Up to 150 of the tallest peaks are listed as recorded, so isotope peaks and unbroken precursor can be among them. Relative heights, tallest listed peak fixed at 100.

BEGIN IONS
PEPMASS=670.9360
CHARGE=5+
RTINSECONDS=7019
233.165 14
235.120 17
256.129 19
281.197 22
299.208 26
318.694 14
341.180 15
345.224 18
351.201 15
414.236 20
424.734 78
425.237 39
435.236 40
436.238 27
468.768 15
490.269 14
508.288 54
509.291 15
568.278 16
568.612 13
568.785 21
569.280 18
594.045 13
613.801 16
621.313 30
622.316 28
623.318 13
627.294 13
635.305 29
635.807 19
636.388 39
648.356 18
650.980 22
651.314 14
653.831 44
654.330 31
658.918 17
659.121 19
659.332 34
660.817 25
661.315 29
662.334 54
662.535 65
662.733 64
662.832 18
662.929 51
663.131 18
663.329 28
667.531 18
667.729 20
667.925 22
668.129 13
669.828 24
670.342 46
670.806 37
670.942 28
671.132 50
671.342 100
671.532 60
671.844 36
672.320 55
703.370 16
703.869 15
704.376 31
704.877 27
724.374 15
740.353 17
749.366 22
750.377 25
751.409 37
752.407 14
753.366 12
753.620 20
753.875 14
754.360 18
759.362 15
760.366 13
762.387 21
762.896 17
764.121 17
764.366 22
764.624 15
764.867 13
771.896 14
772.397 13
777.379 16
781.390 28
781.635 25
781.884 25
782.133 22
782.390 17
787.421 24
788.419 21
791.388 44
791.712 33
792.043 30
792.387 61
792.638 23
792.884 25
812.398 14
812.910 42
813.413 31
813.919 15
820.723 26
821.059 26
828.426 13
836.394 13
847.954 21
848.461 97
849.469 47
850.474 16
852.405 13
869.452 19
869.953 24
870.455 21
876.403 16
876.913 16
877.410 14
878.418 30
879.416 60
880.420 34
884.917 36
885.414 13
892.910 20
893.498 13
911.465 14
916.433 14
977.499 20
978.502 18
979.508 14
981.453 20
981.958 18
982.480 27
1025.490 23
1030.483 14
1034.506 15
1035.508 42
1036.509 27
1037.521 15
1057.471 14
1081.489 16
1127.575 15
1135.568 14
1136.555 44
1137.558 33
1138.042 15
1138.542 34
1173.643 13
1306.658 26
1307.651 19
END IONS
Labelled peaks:
256.129: b5-NH3++
299.208: internal-AKV
318.694: y5++
341.180: internal-PDK
345.224: y3
414.236: internal-DAKV
424.734: y7++
425.237: y7++ isotope
490.269: b9++
508.288: y4
509.291: y4 isotope
568.278: y14+++
568.612: y14+++ isotope
636.388: y5
653.831: y11++
654.330: y11++ isotope
667.531: p-NH3^5
667.729: p-NH3^5 isotope
667.925: p-NH3^5 2nd isotope
668.129: p-NH3^5 3rd isotope
703.370: y12++
703.869: y12++ isotope
751.409: y6
752.407: y6 isotope
754.360: b21+++
771.896: y13++
772.397: y13++ isotope
791.388: y21+++
848.461: y7
849.469: y7 isotope
850.474: y7 2nd isotope
916.433: y15++
977.499: y8
978.502: y8 isotope
979.508: y8 2nd isotope
1030.483: y17++
1138.042: y20++
1138.542: y20++ isotope
1306.658: y11
1307.651: y11 isotope
Candidate: (+43.01)-GKIDAKVHSPSGAVEEC(+57.02)HVSELEPDKYAVR
Conf.: 98%
Modified residues: carbamylation on the N-terminus and carbamidomethylation on C17
Calculated mass: 3349.6361 Da
Error: +2.2 ppm
Intensity explained: 27%
Protein match: Filamin-B (FLNB, O75369)
Organism: Homo sapiens
Residues whose order the peaks leave open: G1-S9, S11-A13, V14-E15, S20-E21, A28-R30

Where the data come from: The sample was sourced from Homo sapiens. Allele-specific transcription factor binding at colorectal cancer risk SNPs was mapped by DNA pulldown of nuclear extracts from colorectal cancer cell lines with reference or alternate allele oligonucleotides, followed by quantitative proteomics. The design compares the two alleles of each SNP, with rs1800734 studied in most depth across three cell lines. Experimental condition: strain: LoVo. Cleavage enzyme: trypsin. Spectra were acquired by HCD fragmentation.